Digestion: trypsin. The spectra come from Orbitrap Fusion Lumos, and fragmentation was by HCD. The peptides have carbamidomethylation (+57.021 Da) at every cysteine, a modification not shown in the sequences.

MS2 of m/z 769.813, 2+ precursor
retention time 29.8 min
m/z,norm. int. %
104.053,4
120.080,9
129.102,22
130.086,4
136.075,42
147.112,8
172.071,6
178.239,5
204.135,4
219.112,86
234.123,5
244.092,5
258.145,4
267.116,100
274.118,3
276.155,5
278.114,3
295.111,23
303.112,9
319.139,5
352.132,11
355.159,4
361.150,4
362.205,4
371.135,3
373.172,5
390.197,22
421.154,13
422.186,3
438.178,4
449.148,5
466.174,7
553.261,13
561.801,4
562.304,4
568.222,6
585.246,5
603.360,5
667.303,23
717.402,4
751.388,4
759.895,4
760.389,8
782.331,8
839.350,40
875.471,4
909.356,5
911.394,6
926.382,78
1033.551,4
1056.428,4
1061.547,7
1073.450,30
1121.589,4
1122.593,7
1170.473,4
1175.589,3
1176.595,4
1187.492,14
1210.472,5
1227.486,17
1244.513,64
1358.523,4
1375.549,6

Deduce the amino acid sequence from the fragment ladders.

Charge 2+ and m/z 769.813 put the neutral mass of the precursor at 1537.611 Da.

y series, read from the C-terminus, beginning at water plus a proton (19.018):
y1 147.112: +128.094 = K
y2 276.155: +129.043 = E
y3 390.197: +114.042 = N
y4 553.261: +163.064 = Y
y5 667.303: +114.042 = N
y6 782.331: +115.028 = D
y7 839.350: +57.019 = G
y8 926.382: +87.032 = S
y9 1073.450: +147.068 = F
y10 1187.492: +114.042 = N
y11 1244.513: +57.021 = G
y12 1375.549: +131.036 = M
Interval from the last y ion to the full peptide (MH+): 163.07 = Y

Start at 1.007 (a proton) and follow the b series from the N-terminus:
b2 295.111: +294.104 = possibly F + M(+15.99), or M + Y (order not shown)
b3 352.132: +57.021 = G
b4 466.174: +114.042 = N

It matches YMGNFSGDNYNEK, which is 1537.614 Da by calculation.

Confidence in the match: secure
Explained peaks: 104.053 is imm(M) | 120.080 is imm(F) | 129.102 is y1-H2O | 130.086 is y1-NH3 | 136.075 is imm(Y) | 147.112 is y1 | 172.071 is int GN | 244.092 is int NE | 258.145 is y2-H2O | 267.116 is a2 | 276.155 is y2 | 278.114 is int NY | 295.111 is b2 | 303.112 is int MGN | 319.139 is int GNF | 352.132 is b3 | 373.172 is y3-NH3 | 390.197 is y3 | 438.178 is a4 | 449.148 is b4-NH3 | 466.174 is b4 | 553.261 is y4 | 585.246 is y10-H2O++ | 667.303 is y5 | 782.331 is y6 | 839.350 is y7 | 909.356 is y8-NH3 | 926.382 is y8 | 1056.428 is y9-NH3 | 1073.450 is y9 | 1170.473 is y10-NH3 | 1187.492 is y10 | 1227.486 is y11-NH3 | 1244.513 is y11 | 1358.523 is y12-NH3 | 1375.549 is y12